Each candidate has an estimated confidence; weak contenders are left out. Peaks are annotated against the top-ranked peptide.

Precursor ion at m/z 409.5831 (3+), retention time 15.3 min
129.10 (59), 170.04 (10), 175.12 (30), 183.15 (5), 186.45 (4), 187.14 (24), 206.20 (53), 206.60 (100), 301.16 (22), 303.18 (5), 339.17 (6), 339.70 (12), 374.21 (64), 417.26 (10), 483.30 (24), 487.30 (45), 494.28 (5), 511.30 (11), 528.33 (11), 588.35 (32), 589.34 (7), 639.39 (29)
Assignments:
  175.12 y1 +R
  303.18 y2 +Q
  374.21 y3 +A
  487.30 y4 +L
  588.35 y5 +T
  301.16 b3 +SGR
  511.30 b5 +PL
  639.39 b6 +K
  494.28 b5-NH3
  483.30 a5
Best hit: SGRPLKTLAQR (0.99)
Formula: C52H95N19O15 | Calculated mass: 1225.7255 Da | Bonds covered: 7 of 10 | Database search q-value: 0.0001 | Measured neutral mass: 1225.727 Da | Order not shown by the fragments: S1-R3, P4-L5

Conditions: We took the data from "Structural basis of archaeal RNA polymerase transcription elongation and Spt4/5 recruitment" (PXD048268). organism=Pyrococcus furiosus. Structure-function study of archaeal RNA polymerase and Spt4/5 in Pyrococcus furiosus. Affinity purification-mass spectrometry compared His-tagged RNA polymerase (rpoD-tagged strain) pulldowns with a His-tag-only control strain to identify interacting proteins, four replicates each. Experimental condition: material: His-tag affinity eluate from cell lysate; genotype: His-tagged rpoD (RNA polymerase subunit D); treatment: pulldown bait: His-tagged RNA polymerase; time: 12 hours growth; medium: half-strength SME with yeast extract, peptone, pyruvate; setting: 95 °C, anaerobic. Digestion enzyme: trypsin. What were the spectra measured on? Q Exactive HF.